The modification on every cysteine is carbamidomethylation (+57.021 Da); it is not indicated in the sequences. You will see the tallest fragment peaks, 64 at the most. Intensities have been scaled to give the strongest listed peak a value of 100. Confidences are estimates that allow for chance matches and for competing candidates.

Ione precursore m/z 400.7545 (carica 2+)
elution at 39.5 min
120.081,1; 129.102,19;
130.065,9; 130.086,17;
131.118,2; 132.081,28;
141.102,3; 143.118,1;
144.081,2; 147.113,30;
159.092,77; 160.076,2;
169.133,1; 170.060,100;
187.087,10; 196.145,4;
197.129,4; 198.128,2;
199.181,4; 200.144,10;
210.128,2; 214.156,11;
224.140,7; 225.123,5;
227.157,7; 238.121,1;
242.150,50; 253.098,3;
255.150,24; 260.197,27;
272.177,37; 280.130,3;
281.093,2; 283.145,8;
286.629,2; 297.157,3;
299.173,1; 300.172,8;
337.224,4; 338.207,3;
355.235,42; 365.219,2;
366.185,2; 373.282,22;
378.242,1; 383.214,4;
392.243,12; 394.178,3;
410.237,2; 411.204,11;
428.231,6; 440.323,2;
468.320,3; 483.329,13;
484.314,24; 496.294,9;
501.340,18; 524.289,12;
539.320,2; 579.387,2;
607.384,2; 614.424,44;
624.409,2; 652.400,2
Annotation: y1-18 129.102 | y1-17 130.086 | y1 147.113 | imm W 159.092 | int(LAG) 242.150 | y2 260.197 | a2 272.177 | b2 300.172 | int(LAGL) 355.235 | y3 373.282 | p-17^2 392.243 | b4 428.231 | y5-17 484.314 | y5 501.340 | y6 614.424
Peptide call: WLAGLLK
Certainty: 50%
Not ruled out: WIAGIIK, probability 50%

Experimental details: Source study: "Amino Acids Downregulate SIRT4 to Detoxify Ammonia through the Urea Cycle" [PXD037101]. Organism(s): Mus musculus. Conditions of this sample: material: liver; extract: carbamyl-lysine peptide immunoenrichment. The proteins underwent trypsin digestion. Spectra from Orbitrap Fusion Lumos, fragmentation method HCD.